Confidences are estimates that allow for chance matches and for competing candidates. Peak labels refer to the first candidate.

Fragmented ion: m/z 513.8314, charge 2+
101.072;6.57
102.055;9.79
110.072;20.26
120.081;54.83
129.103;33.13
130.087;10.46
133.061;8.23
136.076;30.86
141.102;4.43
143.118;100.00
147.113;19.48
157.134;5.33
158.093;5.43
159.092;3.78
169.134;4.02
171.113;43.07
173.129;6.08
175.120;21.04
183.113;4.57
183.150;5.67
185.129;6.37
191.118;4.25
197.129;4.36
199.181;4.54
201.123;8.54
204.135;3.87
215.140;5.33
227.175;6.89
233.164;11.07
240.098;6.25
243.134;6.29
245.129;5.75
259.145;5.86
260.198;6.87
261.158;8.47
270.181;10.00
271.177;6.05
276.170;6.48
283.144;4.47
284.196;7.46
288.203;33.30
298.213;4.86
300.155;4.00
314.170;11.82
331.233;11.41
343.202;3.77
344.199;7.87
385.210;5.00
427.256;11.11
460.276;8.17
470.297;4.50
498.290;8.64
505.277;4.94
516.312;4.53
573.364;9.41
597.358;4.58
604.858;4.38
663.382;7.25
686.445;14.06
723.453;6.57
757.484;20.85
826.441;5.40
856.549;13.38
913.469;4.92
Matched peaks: 147.113 = y1 +K, 260.198 = y2 +I, 331.233 = y3 +A, 460.276 = y4 +E, 573.364 = y5 +L, 686.445 = y6 +L, 757.484 = y7 +A, 856.549 = y8 +V, 171.113 = b2 +AV, 270.181 = b3 +V, 129.103 = y1-H2O, 130.087 = y1-NH3, 143.118 = a2, 284.196 = int(VAL), 298.213 = int(ALL), 314.170 = int(LEA), 427.256 = int(ALLE), 102.055 = immonium E
Rank 1: AVVALLEAIK
Certainty: 99%
PTMs: none | Elemental formula: C48H87N11O13 | Matched intensity: 47%

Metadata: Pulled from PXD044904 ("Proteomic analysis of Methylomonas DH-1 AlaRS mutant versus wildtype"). Sample from Methylomonas sp. The sample: strain: DH-1; material: cells; medium: nitrate mineral salts medium with 20% methane. Cleavage enzyme: trypsin. Mass spectrometer Q Exactive Plus, fragmentation HCD.